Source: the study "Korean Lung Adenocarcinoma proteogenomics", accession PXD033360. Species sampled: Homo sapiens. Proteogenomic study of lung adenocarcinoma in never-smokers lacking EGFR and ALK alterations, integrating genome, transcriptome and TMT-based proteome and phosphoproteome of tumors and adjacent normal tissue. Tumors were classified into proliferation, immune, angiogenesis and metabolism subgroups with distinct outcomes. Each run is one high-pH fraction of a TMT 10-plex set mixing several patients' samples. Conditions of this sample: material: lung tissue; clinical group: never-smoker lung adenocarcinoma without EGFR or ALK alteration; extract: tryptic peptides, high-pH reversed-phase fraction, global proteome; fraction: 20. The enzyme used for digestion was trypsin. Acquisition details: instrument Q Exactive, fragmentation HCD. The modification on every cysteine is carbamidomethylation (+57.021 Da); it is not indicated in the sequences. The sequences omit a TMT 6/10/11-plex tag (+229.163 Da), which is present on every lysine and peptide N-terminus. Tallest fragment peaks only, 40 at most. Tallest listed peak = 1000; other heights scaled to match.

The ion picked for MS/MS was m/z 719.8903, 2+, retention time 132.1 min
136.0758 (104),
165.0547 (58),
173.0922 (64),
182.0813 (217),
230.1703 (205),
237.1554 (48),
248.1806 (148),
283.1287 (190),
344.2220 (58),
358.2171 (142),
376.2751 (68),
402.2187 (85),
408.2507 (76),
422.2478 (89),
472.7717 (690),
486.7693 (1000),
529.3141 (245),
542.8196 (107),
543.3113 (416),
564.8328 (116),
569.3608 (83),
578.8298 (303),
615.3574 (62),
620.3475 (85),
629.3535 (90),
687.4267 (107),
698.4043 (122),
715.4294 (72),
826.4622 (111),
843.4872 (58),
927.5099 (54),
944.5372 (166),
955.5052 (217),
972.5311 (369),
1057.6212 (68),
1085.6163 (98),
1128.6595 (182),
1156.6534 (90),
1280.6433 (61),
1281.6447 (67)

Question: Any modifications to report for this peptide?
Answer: No modification to report.

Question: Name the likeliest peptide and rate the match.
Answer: SRLEQEIATY
Assignment confidence: secure

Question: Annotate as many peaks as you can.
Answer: 182.0813: y1; 283.1287: y2; 715.4294: b4; 843.4872: b5; 422.2478: b5^2+; 972.5311: b6; 486.7693: b6^2+; 1085.6163: b7; 543.3113: b7^2+; 1156.6534: b8; 578.8298: b8^2+; 629.3535: b9^2+; 569.3608: b3-NH3; 698.4043: b4-NH3; 826.4622: b5-NH3; 955.5052: b6-NH3; 620.3475: b9-H2O^2+; 944.5372: a6; 1057.6212: a7; 1128.6595: a8; 173.0922: internal-AT; 136.0758: immonium Y; 230.1703: intact tag

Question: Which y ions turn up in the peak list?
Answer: y1 and y2.

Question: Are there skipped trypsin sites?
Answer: No cut occurred after R2, so the count is 1.

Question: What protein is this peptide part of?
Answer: Keratin, type I cytoskeletal 19 (KRT19, P08727), residues 371 to 380.